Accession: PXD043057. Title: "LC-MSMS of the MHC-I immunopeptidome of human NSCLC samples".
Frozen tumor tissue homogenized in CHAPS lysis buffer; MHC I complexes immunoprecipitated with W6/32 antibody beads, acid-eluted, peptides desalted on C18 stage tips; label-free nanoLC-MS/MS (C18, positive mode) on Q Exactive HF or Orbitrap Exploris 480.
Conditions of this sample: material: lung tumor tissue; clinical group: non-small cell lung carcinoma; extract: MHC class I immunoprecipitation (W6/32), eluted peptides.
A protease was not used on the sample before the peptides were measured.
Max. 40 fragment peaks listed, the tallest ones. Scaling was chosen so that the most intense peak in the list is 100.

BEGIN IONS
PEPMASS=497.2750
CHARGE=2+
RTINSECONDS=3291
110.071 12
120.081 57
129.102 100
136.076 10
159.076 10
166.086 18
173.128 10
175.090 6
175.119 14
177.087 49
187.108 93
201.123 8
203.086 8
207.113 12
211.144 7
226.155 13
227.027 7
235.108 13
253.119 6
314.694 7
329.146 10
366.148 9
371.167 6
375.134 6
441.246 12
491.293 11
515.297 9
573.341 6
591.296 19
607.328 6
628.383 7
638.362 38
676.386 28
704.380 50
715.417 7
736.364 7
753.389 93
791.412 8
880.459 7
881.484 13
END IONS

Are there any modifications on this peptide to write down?
No.

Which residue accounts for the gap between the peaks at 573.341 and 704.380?
Measured gap 131.039 versus residue mass 131.040: a match to methionine (M).

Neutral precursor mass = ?
992.535 Da, which is the difference m/z − 1.00728 multiplied by 2.

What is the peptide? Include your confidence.
IPKSFMISA - 0.99

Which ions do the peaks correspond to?
120.081 = imm F; 159.076 = y2-H2O; 177.087 = y2; 211.144 = b2; 366.148 = internal SFM; 573.341 = b5; 591.296 = internal PKSFM; 676.386 = a6; 704.380 = b6; 880.459 = y8

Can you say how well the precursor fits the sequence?
Compared with the calculated m/z (497.2755), the error amounts to -1.0 ppm.